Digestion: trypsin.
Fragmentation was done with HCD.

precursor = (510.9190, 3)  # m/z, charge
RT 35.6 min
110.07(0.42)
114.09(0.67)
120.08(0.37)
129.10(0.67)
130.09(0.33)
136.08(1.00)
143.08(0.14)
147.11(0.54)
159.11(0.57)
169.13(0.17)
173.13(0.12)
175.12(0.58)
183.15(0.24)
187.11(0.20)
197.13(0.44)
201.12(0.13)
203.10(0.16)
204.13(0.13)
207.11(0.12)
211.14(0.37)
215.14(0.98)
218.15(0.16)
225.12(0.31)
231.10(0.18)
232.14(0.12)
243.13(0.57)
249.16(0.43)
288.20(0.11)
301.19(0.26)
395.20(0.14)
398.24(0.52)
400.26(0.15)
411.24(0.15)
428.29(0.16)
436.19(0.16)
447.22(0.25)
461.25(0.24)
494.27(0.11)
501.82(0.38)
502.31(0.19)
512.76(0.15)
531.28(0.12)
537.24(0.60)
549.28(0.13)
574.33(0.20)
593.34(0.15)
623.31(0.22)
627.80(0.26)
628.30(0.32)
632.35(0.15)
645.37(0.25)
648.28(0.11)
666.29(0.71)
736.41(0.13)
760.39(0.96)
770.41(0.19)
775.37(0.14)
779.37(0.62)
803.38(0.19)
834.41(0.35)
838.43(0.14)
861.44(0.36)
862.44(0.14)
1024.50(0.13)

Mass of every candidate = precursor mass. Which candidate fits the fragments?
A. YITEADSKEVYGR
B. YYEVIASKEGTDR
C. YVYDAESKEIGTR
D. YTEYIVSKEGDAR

The answer is A, YITEADSKEVYGR. Counting the matched b and y ions gives 9 for A, 1 for B, 2 for C and 2 for D.

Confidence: 99%
Fragment matches: 136.08 Imm-Y | 175.12 y1 | 232.14 y2 | 249.16 a2 | 395.20 y3 | 494.27 y4 | 512.76 y9++ | 623.31 y5 | 627.80 y11++ | 628.30 y11++ isotope | 838.43 y7 | 1024.50 y9